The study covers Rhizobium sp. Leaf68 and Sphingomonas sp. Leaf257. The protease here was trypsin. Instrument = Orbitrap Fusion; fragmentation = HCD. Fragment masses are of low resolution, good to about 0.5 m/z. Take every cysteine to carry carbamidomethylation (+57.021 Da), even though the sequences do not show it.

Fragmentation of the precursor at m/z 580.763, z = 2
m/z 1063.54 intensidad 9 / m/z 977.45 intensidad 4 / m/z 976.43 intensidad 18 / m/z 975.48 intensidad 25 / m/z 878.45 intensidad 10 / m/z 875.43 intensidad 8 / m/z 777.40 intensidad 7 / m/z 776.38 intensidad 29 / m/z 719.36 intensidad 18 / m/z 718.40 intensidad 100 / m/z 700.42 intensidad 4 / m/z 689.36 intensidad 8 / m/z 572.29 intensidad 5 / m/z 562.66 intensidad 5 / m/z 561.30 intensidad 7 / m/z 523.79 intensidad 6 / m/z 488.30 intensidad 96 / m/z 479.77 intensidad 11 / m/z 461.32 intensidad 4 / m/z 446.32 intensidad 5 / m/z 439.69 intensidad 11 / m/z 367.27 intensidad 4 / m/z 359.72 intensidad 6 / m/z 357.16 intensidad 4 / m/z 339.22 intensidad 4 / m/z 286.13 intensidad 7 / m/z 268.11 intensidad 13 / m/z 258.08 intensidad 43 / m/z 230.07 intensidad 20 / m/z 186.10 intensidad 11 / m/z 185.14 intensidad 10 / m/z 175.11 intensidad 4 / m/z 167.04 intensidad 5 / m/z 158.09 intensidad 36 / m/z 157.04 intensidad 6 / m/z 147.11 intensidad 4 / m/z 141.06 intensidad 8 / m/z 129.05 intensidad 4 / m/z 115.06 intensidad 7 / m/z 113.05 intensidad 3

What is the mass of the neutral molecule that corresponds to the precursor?
1159.511 Da, i.e. (m/z − 1.00728) × 2.

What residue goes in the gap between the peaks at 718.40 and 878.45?
The two peaks differ by 160.05; this matches cysteine (C) with carbamidomethylation, residue mass 160.03.

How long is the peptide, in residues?
Length: 11 residues.

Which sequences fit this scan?
NAPCPCGSGLK
Assignment confidence: very high, 99%

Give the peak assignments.
147.11 [y1+]; 461.32 [y5+]; 718.40 [y7+]; 359.72 [y7++]; 878.45 [y8+]; 439.69 [y8++]; 975.48 [y9+]; 488.30 [y9++]; 523.79 [y10++]; 186.10 [b2+]; 129.05 [y1-H2O+]; 158.09 [a2+]; 719.36 [y7+ isotope]; 976.43 [y9+ isotope]